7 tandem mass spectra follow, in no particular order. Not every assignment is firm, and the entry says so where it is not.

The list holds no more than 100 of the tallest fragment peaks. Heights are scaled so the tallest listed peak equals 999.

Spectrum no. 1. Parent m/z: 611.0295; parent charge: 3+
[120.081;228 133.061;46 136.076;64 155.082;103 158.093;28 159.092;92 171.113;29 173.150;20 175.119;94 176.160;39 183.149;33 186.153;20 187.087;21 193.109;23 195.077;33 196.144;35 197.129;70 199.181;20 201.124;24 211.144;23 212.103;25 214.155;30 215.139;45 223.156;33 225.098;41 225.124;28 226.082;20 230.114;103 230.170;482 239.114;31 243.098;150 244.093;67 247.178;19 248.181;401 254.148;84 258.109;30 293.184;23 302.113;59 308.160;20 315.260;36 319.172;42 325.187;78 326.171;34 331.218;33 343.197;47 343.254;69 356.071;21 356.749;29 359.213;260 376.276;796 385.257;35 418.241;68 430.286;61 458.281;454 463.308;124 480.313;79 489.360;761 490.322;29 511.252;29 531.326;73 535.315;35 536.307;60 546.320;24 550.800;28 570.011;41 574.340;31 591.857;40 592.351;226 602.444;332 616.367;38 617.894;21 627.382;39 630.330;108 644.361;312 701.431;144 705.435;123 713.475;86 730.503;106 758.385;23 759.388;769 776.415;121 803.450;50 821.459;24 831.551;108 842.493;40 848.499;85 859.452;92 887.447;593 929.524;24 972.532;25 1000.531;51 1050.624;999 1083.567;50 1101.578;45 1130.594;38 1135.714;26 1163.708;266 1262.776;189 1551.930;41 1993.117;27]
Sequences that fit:
1. (tmt)-EVWDQLTQLLK(tmt) (confidence 99%)
Error: +0.5 ppm | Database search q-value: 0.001
Peak annotations: 376.276 [y1+], 759.388 [b4+], 489.360 [y2+], 887.447 [b5+], 230.170 [cleaved tag], 458.281 [b2+], 602.444 [y3+], 644.361 [b3+], 359.213 [b1+], 831.551 [y5+], 730.503 [y4+], 230.114 [int. TQ], 159.092 [Imm-W], 859.452 [a5+], 713.475 [y4-NH3+], 325.187 [int. QLT-H2O], 197.129 [int. LT-H2O], 244.093 [int. DQ], 430.286 [a2+], 302.113 [int. WD], 1000.531 [b6+], 1083.567 [b7-H2O+], 343.197 [int. QLT], 1101.578 [b7+], 215.139 [int. LT], 616.367 [a3+], 331.218 [a1+], 972.532 [a6+], 212.103 [int. TQ-H2O]

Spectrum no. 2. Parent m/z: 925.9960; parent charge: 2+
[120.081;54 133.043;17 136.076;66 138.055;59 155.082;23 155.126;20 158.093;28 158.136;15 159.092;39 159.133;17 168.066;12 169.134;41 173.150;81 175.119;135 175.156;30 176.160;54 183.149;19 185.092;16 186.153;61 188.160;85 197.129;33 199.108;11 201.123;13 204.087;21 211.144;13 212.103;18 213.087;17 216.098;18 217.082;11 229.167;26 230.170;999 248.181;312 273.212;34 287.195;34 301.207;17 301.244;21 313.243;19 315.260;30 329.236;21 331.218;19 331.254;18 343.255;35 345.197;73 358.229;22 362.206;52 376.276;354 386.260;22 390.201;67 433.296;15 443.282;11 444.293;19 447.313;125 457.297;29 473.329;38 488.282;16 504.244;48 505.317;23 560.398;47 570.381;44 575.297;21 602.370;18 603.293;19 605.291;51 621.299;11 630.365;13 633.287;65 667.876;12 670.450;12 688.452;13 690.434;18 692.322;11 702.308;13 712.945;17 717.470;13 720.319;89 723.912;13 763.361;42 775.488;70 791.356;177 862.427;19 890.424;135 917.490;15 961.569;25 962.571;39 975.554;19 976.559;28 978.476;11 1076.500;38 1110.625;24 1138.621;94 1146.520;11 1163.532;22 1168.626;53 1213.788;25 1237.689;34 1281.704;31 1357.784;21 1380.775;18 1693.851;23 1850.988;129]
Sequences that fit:
1. (tmt)-C(cam)NESAVWSQLAK(tmt) (confidence 99%)
Error: +0.7 ppm | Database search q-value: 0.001
Peak annotations: 230.170 [cleaved tag], 376.276 [y1+], 791.356 [b5+], 890.424 [b6+], 1850.988 [p+], 447.313 [y2+], 720.319 [b4+], 775.488 [y5+], 390.201 [b1+], 633.287 [b3+], 362.206 [a1+], 605.291 [a3+], 504.244 [b2+], 560.398 [y3+], 763.361 [a5+], 159.092 [Imm-W], 1076.500 [b7+], 961.569 [y6+], 1163.532 [b8+], 862.427 [a6+], 133.043 [Imm-C(cam)], 917.490 [p-NH3++], 702.308 [b4-H2O+], 688.452 [y4+], 670.450 [y4-H2O+], 692.322 [a4+]

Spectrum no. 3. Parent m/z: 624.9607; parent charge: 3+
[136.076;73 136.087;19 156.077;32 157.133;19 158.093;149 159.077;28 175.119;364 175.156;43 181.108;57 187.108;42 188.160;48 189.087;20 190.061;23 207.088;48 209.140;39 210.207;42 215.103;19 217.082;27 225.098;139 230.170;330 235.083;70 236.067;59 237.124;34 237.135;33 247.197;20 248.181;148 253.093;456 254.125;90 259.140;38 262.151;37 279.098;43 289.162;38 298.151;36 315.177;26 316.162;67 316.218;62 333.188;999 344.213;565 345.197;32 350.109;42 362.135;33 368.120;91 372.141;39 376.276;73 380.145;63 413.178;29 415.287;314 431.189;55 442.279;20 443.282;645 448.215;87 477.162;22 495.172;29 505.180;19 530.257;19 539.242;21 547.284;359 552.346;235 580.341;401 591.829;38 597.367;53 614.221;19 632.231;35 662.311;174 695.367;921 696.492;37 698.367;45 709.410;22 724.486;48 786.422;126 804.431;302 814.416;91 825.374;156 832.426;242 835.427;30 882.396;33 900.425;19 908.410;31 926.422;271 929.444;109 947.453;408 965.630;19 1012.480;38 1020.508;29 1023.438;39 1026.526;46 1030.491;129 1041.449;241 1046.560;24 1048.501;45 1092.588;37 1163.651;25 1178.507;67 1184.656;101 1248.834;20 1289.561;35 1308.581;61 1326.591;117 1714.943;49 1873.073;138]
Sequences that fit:
1. (tmt)-NVHDHDTYDVDGTR (confidence 99%)
Error: +0.1 ppm | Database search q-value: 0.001
Peak annotations: 333.188 [y3+], 695.367 [b4+], 443.282 [b2+], 344.213 [b1+], 253.093 [int. HD], 947.453 [b6+], 580.341 [b3+], 175.119 [y1+], 547.284 [y5+], 230.170 [cleaved tag], 415.287 [a2+], 804.431 [a5+], 926.422 [y8+], 832.426 [b5+], 1041.449 [y9+], 552.346 [a3+], 662.311 [y6+], 825.374 [y7+], 158.093 [y1-NH3+], 225.098 [int. HD-CO], 1030.491 [b7-H2O+], 1326.591 [b9+], 929.444 [b6-H2O+], 814.416 [b5-H2O+], 368.120 [int. DHD], 448.215 [y4+], 136.076 [Imm-Y], 1178.507 [y10+], 316.162 [y3-NH3+], 380.145 [int. DTY], 316.218 [a1+], 1308.581 [b9-H2O+], 431.189 [y4-NH3+], 1048.501 [b7+], 279.098 [int. YD], 187.108 [int. DV-CO], 209.140 [int. VH-CO], 1023.438 [y9-H2O+], 259.140 [y2-NH3+], 237.135 [int. VH], 362.135 [int. DTY-H2O], 908.410 [y8-H2O+], 1020.508 [a7+], 495.172 [int. DTYD], 159.077 [int. GT], 217.082 [int. DT], 315.177 [y3-H2O+], 189.087 [int. DT-CO], 505.180 [int. HDHD], 215.103 [int. DV], 530.257 [y5-NH3+]

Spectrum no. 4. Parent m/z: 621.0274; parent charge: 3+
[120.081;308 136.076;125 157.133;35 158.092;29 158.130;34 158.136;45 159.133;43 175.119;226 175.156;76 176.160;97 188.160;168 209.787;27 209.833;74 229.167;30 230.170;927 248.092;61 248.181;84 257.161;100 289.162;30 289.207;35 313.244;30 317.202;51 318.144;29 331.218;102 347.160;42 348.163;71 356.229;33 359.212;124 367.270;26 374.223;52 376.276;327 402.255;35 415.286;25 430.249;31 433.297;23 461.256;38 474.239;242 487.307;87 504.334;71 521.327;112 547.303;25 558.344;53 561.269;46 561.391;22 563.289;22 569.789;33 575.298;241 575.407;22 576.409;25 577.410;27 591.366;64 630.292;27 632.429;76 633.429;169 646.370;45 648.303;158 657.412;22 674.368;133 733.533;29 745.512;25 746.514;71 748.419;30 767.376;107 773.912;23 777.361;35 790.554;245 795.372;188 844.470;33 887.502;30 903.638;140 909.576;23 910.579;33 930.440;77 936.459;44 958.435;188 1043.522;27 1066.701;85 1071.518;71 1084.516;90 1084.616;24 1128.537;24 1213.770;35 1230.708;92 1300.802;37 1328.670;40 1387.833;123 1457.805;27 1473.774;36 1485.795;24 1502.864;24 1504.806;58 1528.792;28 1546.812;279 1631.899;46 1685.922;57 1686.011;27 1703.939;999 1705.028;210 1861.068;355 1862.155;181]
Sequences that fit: unidentified

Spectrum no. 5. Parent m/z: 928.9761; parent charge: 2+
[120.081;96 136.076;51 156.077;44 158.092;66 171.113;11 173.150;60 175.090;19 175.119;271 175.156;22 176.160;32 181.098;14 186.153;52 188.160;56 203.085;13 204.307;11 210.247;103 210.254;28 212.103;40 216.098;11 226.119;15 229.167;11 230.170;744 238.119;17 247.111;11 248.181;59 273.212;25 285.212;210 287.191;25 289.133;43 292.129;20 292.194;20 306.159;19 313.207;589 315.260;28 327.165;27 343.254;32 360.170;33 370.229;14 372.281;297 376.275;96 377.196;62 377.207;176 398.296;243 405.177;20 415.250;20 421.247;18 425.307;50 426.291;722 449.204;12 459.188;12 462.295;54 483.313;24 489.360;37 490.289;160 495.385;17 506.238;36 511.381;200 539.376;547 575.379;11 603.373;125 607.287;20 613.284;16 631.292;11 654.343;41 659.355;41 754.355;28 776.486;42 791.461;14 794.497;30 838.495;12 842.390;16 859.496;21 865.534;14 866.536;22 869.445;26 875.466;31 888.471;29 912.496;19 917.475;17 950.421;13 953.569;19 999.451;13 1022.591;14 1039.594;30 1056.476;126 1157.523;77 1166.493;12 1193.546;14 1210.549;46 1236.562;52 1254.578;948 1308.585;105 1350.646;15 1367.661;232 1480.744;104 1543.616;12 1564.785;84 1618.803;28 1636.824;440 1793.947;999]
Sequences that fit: none found

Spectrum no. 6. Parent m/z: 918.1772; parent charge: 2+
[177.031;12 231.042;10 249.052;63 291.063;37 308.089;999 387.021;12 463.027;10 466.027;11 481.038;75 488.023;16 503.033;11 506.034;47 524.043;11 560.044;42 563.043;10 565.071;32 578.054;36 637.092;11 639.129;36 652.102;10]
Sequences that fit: unknown

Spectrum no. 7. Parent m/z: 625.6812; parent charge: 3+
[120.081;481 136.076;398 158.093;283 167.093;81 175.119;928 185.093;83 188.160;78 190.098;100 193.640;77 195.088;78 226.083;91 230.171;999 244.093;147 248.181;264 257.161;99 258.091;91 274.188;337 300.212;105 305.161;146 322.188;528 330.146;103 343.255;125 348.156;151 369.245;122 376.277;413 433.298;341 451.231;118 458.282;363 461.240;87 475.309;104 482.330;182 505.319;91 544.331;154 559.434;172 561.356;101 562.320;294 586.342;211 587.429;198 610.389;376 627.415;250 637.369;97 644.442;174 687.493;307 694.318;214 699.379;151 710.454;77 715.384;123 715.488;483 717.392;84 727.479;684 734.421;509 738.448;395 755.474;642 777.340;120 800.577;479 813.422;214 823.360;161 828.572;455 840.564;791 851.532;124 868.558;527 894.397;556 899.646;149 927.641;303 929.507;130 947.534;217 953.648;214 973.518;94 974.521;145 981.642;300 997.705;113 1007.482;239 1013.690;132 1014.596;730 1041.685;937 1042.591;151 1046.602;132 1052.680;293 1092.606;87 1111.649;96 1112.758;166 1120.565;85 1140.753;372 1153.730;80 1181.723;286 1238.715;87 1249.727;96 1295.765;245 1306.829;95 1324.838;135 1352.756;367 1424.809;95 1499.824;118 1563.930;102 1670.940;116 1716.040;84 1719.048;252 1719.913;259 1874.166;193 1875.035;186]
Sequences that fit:
1. (tmt)-RLQQLIAENEEFR (confidence 99%)
Error: +0.3 ppm | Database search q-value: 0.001
Peak annotations: 230.171 [cleaved tag], 175.119 [y1+], 840.564 [a5+], 727.479 [a4+], 755.474 [b4+], 894.397 [y7+], 322.188 [y2+], 868.558 [b5+], 120.081 [Imm-F], 738.448 [b4-NH3+], 610.389 [b3-NH3+], 981.642 [b6+], 1052.680 [b7+], 1181.723 [b8+], 158.093 [y1-NH3+], 627.415 [b3+], 1295.765 [b9+], 1007.482 [y8+], 694.318 [y5+], 953.648 [a6+], 1875.035 [p+], 482.330 [b2-NH3+], 823.360 [y6+], 305.161 [y2-NH3+], 851.532 [b5-NH3+], 451.231 [y3+], 1424.809 [b10+], 1120.565 [y9+], 1153.730 [a8+], 193.640 [b1++]

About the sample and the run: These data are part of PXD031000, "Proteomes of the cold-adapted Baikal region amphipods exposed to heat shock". Sample conditions: organism: Eulimnogammarus verrucosus; material: whole body; mixed conditions: heat shock (24.6 °C, 24 h), control 6 °C before and after exposition, pooled reference. Protein cleavage by trypsin. The instrument was Q Exactive. Note that fragments of known charge are reported as if singly charged.